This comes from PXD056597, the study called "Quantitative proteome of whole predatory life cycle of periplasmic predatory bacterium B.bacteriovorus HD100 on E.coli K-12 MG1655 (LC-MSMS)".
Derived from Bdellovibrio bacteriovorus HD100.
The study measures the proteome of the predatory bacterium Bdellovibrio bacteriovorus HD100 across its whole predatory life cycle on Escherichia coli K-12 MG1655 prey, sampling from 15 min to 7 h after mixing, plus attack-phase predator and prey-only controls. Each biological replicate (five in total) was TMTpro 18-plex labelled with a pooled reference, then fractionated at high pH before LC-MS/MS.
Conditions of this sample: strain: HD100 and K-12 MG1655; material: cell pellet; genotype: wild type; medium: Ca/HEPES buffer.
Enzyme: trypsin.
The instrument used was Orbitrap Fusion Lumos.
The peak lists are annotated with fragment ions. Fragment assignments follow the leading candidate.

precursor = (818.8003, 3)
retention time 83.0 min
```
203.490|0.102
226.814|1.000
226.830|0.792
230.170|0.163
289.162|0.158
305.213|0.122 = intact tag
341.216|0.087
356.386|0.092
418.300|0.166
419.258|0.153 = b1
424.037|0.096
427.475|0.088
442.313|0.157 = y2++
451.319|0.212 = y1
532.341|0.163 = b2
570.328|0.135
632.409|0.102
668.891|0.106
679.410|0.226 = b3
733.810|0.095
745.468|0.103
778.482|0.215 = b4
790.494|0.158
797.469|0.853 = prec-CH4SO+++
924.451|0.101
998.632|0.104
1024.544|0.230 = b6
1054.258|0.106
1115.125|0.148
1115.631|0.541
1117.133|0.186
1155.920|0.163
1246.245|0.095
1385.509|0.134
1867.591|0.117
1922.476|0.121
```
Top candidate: (+304.21)-NLFVMDLTM(+15.99)ADK(+304.21)K(+304.21) 0.98
Modified residues: a TMTpro tag on the N-terminus, oxidation on M9, a TMTpro tag on K12 and a TMTpro tag on K13
Chemical formula: C91[13C]21H187N19[15N]6O30S2
Theoretical neutral mass: 2453.3844 Da
Share of listed intensity explained: 31%
Bonds covered: 7 of 12
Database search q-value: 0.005
Source protein: DUF4340 domain-containing protein (Bd1026, Q6MP40)
Residues: 246-258
Organism: Bdellovibrio bacteriovorus
Precursor neutral mass: 2453.379 Da